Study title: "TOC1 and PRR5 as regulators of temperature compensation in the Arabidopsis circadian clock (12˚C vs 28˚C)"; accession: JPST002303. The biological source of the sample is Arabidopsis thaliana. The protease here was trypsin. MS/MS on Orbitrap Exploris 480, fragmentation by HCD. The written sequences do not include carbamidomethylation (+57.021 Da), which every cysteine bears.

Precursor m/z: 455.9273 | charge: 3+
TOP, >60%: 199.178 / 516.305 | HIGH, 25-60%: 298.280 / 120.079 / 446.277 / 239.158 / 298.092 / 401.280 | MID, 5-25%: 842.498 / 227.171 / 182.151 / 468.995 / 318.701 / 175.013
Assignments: y3 +LLR = 401.280; y4 +D = 516.305; y7 +NLV = 842.498; b2 +II = 227.171; a2 = 199.178
Rank 1: IICHNLVDLLR
Chance of being right: 90%
Lower-ranked matches: nothing close
Modified residues: only the fixed ones; Elemental formula: C60H104N18O16S; Precursor mass error: +0.2 ppm; Precursor neutral mass: 1364.760 Da; Residues the ladder does not order: C3-H4, N5-V7, L9-R11